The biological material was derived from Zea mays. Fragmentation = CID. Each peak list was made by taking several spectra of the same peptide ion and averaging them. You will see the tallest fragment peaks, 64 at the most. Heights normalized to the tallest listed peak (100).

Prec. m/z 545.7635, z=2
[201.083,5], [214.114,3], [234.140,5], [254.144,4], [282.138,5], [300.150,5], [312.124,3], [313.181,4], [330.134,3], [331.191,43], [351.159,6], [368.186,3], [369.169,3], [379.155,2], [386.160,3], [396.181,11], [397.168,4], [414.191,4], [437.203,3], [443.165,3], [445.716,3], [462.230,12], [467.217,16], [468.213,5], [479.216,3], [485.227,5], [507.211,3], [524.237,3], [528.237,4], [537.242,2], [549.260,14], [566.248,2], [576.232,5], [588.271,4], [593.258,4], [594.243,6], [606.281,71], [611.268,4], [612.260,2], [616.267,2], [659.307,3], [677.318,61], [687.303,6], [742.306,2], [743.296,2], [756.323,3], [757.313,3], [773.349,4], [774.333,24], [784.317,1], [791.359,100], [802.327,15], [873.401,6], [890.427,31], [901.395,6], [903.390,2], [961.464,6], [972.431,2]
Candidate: EAVNAGSMPSK (0.99)
Modifications: none
Matched intensity: 84%
Cleavages seen: 9 of 10
Order taken from the database: S10-K11
What each peak is:
m/z 234.140: y2+ +SK
m/z 331.191: y3+ +P
m/z 462.230: y4+ +M
m/z 549.260: y5+ +S
m/z 606.281: y6+ +G
m/z 677.318: y7+ +A
m/z 791.359: y8+ +N
m/z 396.181: y8++
m/z 890.427: y9+ +V
m/z 445.716: y9++
m/z 961.464: y10+ +A
m/z 201.083: b2+ +EA
m/z 300.150: b3+ +V
m/z 414.191: b4+ +N
m/z 485.227: b5+ +A
m/z 313.181: y3-H2O+
m/z 588.271: y6-H2O+
m/z 659.307: y7-H2O+
m/z 773.349: y8-H2O+
m/z 774.333: y8-NH3+
m/z 873.401: y9-NH3+
m/z 437.203: y9-NH3++
m/z 282.138: b3-H2O+
m/z 397.168: b4-NH3+
m/z 467.217: b5-H2O+
m/z 524.237: b6-H2O+
m/z 611.268: b7-H2O+
m/z 612.260: b7-NH3+
m/z 742.306: b8-H2O+
m/z 743.296: b8-NH3+
m/z 537.242: parent-NH3++
m/z 214.114: int VN
m/z 330.134: int NAGS
m/z 468.213: b5-H2O+ isotope